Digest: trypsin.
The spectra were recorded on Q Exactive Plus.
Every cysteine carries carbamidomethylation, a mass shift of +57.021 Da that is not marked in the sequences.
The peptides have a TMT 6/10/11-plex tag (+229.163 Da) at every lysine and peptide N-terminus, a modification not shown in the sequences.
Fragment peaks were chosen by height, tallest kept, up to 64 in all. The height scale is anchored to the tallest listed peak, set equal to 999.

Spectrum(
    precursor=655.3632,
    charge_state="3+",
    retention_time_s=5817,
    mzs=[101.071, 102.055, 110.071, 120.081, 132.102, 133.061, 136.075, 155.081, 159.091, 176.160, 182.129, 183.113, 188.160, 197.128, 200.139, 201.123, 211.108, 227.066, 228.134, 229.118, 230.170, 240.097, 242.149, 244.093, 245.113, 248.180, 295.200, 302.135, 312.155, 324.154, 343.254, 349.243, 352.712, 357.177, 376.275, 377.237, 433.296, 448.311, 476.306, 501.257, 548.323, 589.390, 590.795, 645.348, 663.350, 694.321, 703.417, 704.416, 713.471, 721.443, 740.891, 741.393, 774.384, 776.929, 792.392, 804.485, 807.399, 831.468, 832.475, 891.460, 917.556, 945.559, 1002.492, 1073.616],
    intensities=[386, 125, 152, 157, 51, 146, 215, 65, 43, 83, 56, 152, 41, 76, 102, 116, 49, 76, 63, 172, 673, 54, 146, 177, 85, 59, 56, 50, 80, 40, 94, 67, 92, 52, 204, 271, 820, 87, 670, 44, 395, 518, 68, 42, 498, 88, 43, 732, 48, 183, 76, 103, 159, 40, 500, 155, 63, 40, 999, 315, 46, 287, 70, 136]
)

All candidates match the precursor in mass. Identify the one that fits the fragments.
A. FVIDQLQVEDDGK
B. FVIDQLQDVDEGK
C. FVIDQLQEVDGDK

Candidate A: FVIDQLQVEDDGK. b and y ion matches: 13 for A, 10 for B and 11 for C.

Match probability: 99%
Peak labels: Q immonium = 101.071; E immonium = 102.055; F immonium = 120.081; internal QV-CO = 200.139; internal ID-CO = 201.123; internal QV = 228.134; internal ID = 229.118; intact tag = 230.170; internal QL = 242.149; internal DQ = 244.093; a1 = 349.243; internal IDQ = 357.177; y1 = 376.275; b1 = 377.237; y2 = 433.296; a2 = 448.311; b2 = 476.306; y7-H2O^2 = 501.257; y3 = 548.323; b3 = 589.390; y4 = 663.350; b4 = 704.416; y5-H2O = 774.384; y5 = 792.392; a5 = 804.485; b5 = 832.475; y6 = 891.460; b6 = 945.559; y7-NH3 = 1002.492; b7 = 1073.616